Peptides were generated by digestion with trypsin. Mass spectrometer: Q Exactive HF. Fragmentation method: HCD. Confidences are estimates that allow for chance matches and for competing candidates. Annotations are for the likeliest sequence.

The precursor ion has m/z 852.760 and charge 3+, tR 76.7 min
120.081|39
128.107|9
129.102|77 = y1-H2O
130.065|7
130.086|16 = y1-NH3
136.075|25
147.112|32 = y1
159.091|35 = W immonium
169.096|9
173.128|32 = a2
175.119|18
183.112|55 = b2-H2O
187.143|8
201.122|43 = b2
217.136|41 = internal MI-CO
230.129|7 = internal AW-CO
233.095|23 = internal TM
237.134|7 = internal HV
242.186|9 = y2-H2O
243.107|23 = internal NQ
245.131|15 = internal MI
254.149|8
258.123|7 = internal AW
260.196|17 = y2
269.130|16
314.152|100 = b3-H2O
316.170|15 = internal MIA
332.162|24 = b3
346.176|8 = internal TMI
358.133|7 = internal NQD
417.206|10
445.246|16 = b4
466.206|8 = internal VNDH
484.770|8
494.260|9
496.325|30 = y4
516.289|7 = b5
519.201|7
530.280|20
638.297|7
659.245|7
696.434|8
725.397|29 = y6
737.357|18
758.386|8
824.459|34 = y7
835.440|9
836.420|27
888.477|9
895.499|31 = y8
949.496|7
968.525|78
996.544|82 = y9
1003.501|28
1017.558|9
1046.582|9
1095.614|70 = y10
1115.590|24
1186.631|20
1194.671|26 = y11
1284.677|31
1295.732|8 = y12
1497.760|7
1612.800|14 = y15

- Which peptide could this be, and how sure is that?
  1) VTMIAWNQDDSTVVTAVNDHVLK - 99%

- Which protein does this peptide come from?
  Bromodomain and WD repeat-containing protein 1 (Brwd1, Q921C3), residues 429 to 451.

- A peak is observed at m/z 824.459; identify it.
  It is y7 at m/z 824.459: the last 7 residues (VNDHVLK), charge 1+.